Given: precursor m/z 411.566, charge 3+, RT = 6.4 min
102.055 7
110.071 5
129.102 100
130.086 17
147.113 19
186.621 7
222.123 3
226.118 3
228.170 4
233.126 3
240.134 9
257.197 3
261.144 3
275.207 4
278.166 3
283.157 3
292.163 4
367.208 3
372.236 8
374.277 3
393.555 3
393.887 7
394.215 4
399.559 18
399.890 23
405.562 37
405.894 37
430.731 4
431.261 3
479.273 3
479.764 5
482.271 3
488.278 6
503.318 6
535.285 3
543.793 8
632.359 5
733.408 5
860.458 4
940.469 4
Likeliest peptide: EKNKTEEVKK
Conf.: 0.99
Elemental formula: C52H93N15O19
Theoretical neutral mass: 1231.6772 Da
Intensity explained: 74%
Observed mass: 1231.676 Da
Peak annotations: a1 at 102.055, y1-H2O at 129.102, y1-NH3 at 130.086, y1 at 147.113, int VK at 228.170, b2-H2O at 240.134, y2-H2O at 257.197, y2 at 275.207, b5-H2O²⁺ at 292.163, y6²⁺ at 367.208, y3 at 374.277, precursor-H2O³⁺ at 405.562, precursor-NH3³⁺ at 405.894, y8-H2O²⁺ at 479.273, y8-NH3²⁺ at 479.764, b4-H2O at 482.271, y8²⁺ at 488.278, y4 at 503.318, b9-NH3²⁺ at 535.285, b9²⁺ at 543.793, y5 at 632.359, y6 at 733.408, b8-H2O at 940.469

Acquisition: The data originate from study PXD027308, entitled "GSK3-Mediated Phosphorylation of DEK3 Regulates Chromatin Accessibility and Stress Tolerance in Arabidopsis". The specimen is from Arabidopsis thaliana. enzyme=trypsin. Fragmentation was carried out by HCD, with Q Exactive as the instrument.